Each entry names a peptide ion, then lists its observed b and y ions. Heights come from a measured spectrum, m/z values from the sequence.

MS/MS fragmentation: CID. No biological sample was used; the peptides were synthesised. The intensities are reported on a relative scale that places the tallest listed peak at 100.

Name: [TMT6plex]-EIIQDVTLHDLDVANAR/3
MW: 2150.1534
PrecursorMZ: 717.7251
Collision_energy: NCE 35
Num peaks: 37
246.156 2 y2
265.656 1 y5²⁺
323.169 1 y6²⁺
359.213 10 b1
360.199 5 y3
379.711 1 y7²⁺
431.236 8 y4
437.225 1 y8²⁺
472.297 20 b2
505.754 66 y9²⁺
530.305 54 y5
562.296 9 y10²⁺
585.381 22 b3
612.820 11 y11²⁺
639.866 32 b9²⁺
645.331 37 y6
662.354 64 y12²⁺
697.380 100 b10²⁺
753.922 20 b11²⁺
758.416 38 y7
783.897 2 y14²⁺
811.435 62 b12²⁺
828.466 84 b5
840.439 4 y15²⁺
860.970 18 b13²⁺
873.442 82 y8
896.488 9 b14²⁺
927.535 28 b6
953.510 14 b15²⁺
989.028 17 b16²⁺
1010.501 73 y9
1028.583 20 b7
1123.585 25 y10
1141.667 19 b8
1224.633 5 y11
1278.725 9 b9
1323.702 2 y12

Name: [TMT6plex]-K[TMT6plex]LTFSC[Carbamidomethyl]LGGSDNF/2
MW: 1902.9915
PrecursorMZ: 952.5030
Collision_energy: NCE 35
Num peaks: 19
587.428 9 b1
596.231 2 y6
598.349 10 b6²⁺
654.891 16 b7²⁺
683.402 17 b8²⁺
700.512 5 b2
709.315 2 y7
711.913 16 b9²⁺
755.429 15 b10²⁺
801.560 6 b3
812.942 100 b11²⁺
869.964 89 b12²⁺
1035.660 6 b5
1103.446 1 y10
1195.691 7 b6
1308.775 12 b7
1365.797 5 b8
1422.818 3 b9
1509.850 2 b10

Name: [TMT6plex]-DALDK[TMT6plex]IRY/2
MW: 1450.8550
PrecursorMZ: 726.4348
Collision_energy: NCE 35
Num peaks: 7
345.197 10 b1
404.766 15 y4²⁺
554.340 60 y7²⁺
635.898 40 b7²⁺
644.345 100 b4
808.524 40 y4
1107.672 10 y7

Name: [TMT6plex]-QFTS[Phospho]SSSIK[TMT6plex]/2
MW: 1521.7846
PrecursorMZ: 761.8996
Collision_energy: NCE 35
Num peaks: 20
332.216 2 y4²⁺
358.229 33 b1
375.732 4 y5²⁺
376.276 82 y1
459.231 9 y6²⁺
489.360 26 y2
505.297 19 b2
509.755 3 y7²⁺
576.392 23 y3
583.289 2 y8²⁺
606.345 64 b3
663.424 100 y4
750.456 57 y5
773.343 2 b4
917.454 14 y6
947.407 5 b6
1018.502 12 y7
1034.439 4 b7
1147.523 16 b8
1165.570 19 y8

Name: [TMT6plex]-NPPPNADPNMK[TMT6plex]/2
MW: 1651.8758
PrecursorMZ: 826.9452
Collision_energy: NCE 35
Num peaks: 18
344.213 18 b1
376.276 4 y1
441.266 3 b2
507.316 3 y2
558.289 4 y8²⁺
606.816 13 y9²⁺
621.359 1 y3
655.342 62 y10²⁺
718.412 100 y4
749.414 2 b5
833.439 1 y5
904.476 2 y6
935.478 52 b7
1018.519 1 y7
1115.572 5 y8
1212.624 5 y9
1277.615 1 b10
1309.677 23 y10

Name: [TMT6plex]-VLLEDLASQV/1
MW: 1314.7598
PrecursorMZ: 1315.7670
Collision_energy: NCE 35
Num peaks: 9
442.323 8 b2
555.407 12 b3
684.449 20 b4
799.476 90 b5
912.560 63 b6
983.597 100 b7
987.536 1 y9
1070.630 45 b8
1198.688 54 b9

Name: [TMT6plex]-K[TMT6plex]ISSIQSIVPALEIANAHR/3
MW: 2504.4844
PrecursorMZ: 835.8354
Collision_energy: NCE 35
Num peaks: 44
394.276 1 b3²⁺
437.792 2 b4²⁺
462.257 1 y8²⁺
494.334 4 b5²⁺
497.258 3 y4
497.775 1 y9²⁺
546.301 13 y10²⁺
558.363 15 b6²⁺
568.295 5 y5
587.428 4 b1
595.836 4 y11²⁺
601.879 27 b7²⁺
652.378 1 y12²⁺
658.421 60 b8²⁺
681.379 6 y6
695.894 1 y13²⁺
700.512 2 b2
707.955 100 b9²⁺
756.482 4 b10²⁺
759.923 2 y14²⁺
787.544 4 b3
792.000 10 b11²⁺
810.422 9 y7
816.465 6 y15²⁺
848.542 3 b12²⁺
859.981 2 y16²⁺
874.576 2 b4
913.064 6 b13²⁺
923.506 4 y8
969.606 5 b14²⁺
987.660 6 b5
994.543 3 y9
1005.124 2 b15²⁺
1062.146 2 b16²⁺
1091.596 75 y10
1097.664 3 b17²⁺
1115.719 3 b6
1166.194 7 b18²⁺
1190.664 13 y11
1202.751 2 b7
1303.748 2 y12
1315.835 4 b8
1390.780 3 y13
1414.903 9 b9

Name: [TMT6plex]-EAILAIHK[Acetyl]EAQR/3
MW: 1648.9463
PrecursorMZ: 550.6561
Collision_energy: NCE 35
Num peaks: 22
175.119 8 y1
252.132 2 y4²⁺
303.178 5 y2
359.213 7 b1
374.215 18 y3
405.714 100 y6²⁺
430.250 5 b2
462.257 32 y7²⁺
489.303 44 b7²⁺
497.775 25 y8²⁺
503.257 39 y4
543.334 23 b3
638.877 13 b9²⁺
656.418 29 b4
673.363 65 y5
674.395 87 b10²⁺
727.455 63 b5
810.422 33 y6
840.539 34 b6
923.506 4 y7
977.598 3 b7
994.543 5 y8

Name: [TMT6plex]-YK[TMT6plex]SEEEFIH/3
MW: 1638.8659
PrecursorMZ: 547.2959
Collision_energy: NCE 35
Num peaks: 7
156.077 3 y1
269.161 2 y2
416.229 2 y3
483.787 4 b4²⁺
612.829 18 b6²⁺
686.363 96 b7²⁺
742.906 100 b8²⁺